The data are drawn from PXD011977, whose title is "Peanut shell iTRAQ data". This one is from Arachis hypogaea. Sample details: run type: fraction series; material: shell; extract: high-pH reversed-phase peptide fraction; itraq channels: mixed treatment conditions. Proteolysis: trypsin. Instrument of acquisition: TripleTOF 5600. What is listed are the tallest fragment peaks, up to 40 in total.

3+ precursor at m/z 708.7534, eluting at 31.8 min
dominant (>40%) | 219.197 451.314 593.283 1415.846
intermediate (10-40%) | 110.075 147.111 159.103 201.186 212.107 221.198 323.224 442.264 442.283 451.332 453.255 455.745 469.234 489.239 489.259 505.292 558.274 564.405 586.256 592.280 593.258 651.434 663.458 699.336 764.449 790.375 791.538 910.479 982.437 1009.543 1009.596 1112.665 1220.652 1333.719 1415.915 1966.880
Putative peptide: (itraq8)-HPEIEVPNLQVIK(itraq8)
Probability: 0.99
Mods: an iTRAQ 8-plex tag on the N-terminus and an iTRAQ 8-plex tag on K13
Elemental formula: C83[13C]14H162N24[15N]2O26
Theoretical neutral mass: 2123.2564 Da
Intensity explained: 32%
From protein: Plectin/eS10 N-terminal domain-containing protein (Ahy_A03g012680, A0A445DU58)
Position in protein: 32-44
Residues whose order the peaks leave open: P2-E5, P7-N8
Peak assignments:
442.26,b1
451.31,y1
455.75,b5^2
505.29,b6^2
564.41,y2
663.46,y3
791.54,y4
910.48,b5
1009.54,b6
1220.65,b8
1333.72,b9